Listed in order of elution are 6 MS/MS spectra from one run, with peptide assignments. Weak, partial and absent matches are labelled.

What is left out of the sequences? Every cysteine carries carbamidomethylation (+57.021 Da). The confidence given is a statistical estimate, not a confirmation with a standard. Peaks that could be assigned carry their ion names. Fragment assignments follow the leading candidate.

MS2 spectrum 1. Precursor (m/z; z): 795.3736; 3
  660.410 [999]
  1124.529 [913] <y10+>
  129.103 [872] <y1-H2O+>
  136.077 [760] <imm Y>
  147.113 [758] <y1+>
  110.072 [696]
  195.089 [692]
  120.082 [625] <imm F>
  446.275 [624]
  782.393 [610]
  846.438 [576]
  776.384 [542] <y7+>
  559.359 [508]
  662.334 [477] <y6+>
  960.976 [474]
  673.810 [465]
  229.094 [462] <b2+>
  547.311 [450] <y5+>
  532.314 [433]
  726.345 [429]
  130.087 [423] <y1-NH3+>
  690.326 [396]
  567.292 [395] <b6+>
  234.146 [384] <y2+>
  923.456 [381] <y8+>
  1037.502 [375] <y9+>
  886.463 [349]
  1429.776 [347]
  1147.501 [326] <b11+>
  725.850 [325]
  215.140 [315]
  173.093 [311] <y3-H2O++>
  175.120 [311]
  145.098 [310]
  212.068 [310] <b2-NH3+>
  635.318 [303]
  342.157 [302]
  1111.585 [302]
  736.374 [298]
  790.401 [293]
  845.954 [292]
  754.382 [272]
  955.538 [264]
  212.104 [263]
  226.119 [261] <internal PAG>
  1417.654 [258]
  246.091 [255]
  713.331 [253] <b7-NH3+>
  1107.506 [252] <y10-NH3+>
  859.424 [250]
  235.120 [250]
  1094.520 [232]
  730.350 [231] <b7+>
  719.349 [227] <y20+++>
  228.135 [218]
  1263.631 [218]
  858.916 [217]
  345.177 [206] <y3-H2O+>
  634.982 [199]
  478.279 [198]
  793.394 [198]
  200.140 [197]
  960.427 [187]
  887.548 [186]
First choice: NNPAGLYSSENISNFNN[Deamidated]ALESK, probability 95%
Cleavages seen: 12 of 21
Source protein: PDZ and LIM domain protein 1 (PDLIM1, O00151)
Protein's organism: Homo sapiens

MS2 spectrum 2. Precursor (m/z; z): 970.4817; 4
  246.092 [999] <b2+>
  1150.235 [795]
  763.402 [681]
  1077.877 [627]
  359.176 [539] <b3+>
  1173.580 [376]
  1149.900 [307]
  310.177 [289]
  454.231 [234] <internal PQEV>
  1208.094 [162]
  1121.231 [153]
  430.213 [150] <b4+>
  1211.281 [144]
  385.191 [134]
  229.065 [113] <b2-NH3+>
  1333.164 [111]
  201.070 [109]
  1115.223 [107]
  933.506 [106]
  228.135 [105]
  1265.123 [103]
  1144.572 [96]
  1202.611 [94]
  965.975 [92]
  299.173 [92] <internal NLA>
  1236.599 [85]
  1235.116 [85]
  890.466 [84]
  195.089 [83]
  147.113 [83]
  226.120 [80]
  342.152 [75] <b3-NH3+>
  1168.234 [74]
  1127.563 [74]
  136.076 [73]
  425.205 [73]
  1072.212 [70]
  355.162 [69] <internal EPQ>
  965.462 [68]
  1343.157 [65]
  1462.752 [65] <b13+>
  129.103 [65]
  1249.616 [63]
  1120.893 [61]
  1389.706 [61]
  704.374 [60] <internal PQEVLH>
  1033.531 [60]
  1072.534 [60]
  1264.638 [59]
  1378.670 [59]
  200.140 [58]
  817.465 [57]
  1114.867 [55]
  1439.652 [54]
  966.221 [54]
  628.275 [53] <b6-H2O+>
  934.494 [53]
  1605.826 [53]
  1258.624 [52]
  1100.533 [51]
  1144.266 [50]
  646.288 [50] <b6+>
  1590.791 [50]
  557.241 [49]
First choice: MNLASEPQEVLHIGSAHNRSAMPFTASPASSTTARVI, probability 60%

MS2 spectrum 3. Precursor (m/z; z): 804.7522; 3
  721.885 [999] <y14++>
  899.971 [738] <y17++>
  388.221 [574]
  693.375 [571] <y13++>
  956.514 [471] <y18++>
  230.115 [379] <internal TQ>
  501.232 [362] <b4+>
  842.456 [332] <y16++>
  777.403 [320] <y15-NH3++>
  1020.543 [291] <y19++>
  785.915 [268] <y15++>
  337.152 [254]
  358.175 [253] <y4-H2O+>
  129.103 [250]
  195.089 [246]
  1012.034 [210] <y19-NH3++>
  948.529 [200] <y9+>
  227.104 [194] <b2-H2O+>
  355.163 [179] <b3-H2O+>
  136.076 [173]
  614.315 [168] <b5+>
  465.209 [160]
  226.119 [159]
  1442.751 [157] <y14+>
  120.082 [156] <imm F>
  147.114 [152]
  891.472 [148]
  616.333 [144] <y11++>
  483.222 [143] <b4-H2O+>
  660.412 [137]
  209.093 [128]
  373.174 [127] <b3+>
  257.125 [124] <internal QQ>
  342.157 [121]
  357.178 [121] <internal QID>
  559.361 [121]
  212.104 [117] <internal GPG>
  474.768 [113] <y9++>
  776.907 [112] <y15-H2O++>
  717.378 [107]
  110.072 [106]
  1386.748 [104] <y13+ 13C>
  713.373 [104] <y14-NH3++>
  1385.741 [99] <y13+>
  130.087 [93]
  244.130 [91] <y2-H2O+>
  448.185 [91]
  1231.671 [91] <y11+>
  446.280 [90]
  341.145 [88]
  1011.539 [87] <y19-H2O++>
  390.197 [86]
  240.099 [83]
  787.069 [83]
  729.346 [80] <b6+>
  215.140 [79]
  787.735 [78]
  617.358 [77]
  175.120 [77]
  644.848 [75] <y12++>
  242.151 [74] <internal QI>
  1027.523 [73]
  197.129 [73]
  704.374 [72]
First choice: [Acetyl]-TTQQIDLQGPGPWGFRLVGGKD, probability 90%
Cleavages seen: 10 of 21
Source protein: PDZ and LIM domain protein 1 (PDLIM1, O00151)
Protein's organism: Homo sapiens

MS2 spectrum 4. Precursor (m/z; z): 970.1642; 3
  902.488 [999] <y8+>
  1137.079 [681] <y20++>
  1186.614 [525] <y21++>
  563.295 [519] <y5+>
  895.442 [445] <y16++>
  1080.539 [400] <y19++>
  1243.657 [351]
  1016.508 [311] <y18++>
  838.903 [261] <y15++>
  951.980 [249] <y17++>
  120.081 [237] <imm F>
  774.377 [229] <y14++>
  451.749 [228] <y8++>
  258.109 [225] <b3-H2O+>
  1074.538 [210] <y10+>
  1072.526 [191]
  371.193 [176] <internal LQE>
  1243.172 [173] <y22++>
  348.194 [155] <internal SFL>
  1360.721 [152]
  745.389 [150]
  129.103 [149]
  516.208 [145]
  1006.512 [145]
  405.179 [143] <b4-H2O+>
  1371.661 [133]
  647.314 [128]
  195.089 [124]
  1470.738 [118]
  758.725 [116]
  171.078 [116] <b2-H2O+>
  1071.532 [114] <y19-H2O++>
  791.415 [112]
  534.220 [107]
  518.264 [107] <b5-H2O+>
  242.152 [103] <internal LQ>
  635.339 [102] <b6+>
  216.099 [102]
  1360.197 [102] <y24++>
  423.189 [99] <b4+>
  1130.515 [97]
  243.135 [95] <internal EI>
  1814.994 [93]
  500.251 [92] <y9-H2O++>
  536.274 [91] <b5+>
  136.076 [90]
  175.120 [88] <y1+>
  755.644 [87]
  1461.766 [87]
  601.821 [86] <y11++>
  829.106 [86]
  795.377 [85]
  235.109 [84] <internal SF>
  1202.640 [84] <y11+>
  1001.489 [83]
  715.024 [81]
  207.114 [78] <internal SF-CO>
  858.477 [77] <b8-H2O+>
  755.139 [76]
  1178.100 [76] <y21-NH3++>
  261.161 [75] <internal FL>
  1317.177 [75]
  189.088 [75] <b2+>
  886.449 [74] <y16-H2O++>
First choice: STSFLVLQEILESEEKGDPNKPSGFR isolated at M+1, probability 90%
Cleavages seen: 15 of 25
Source protein: PDZ and LIM domain protein 1 (PDLIM1, O00151)
Protein's organism: Homo sapiens

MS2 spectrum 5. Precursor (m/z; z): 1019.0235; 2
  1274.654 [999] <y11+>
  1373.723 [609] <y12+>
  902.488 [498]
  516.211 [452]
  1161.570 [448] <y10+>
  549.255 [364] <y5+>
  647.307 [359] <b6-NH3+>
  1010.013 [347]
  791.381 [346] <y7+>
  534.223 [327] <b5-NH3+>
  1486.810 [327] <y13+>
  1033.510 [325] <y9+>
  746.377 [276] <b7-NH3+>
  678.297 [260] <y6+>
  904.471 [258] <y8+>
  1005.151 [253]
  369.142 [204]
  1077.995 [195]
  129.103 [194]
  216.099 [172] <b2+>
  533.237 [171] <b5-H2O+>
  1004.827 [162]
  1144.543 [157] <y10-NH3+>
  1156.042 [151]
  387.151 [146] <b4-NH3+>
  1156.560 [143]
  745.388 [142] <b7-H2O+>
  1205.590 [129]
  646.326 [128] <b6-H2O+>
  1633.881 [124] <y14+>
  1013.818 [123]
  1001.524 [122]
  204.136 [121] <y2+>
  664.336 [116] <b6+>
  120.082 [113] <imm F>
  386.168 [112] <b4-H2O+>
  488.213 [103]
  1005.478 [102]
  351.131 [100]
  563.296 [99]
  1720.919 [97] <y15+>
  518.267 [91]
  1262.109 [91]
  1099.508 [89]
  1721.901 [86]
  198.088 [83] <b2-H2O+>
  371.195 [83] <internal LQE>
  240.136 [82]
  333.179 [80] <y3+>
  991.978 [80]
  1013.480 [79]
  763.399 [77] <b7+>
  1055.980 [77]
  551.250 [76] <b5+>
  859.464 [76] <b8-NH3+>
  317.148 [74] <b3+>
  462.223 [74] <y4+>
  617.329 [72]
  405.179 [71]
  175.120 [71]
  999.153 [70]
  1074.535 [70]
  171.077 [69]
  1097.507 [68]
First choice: QSTSFLVLQEILESEEKG, probability 99%
Cleavages seen: 15 of 17
Source protein: PDZ and LIM domain protein 1 (PDLIM1, O00151)
Protein's organism: Homo sapiens

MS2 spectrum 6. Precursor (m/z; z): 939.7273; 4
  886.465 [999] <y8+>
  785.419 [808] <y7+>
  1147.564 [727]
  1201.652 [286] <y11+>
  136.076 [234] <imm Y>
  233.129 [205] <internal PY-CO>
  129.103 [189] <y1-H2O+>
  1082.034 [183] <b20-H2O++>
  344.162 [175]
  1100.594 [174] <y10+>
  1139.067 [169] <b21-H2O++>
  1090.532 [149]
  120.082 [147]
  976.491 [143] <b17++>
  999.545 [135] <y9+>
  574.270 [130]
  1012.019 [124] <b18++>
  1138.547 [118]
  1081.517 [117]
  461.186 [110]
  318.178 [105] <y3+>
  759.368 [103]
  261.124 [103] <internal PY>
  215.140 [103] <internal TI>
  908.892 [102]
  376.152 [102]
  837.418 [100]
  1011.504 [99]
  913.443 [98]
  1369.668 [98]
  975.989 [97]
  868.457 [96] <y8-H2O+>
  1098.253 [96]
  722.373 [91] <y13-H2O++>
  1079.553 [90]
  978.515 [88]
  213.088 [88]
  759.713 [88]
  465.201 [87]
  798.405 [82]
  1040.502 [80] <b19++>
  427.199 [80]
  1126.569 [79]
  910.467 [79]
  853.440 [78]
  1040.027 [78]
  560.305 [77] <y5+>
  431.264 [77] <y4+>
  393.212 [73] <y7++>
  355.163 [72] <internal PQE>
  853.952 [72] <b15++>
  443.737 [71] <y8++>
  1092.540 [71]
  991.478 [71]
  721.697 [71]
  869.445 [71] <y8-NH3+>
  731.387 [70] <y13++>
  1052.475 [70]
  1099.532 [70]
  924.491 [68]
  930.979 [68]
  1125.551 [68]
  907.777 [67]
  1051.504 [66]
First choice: GIHN[Deamidated]EVSKIVQTYHVNMAGTNPYTTITPQEINGK, probability 45%; else GIHNEVSKIVQ[Deamidated]TYHVNMAGTNPYTTITPQEINGK, probability 20%; else GIHNEVSKIVQTYHVNMAGTNPYTTITPQEINGK isolated at M+1, probability 15%; else GIHNEVSKIVQTYHVN[Deamidated]MAGTNPYTTITPQEINGK, probability 5%
Source protein: Alpha-actinin-1 (ACTN1, P12814)
Protein's organism: Homo sapiens

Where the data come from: Source species: Homo sapiens. Method used for fragmentation: HCD.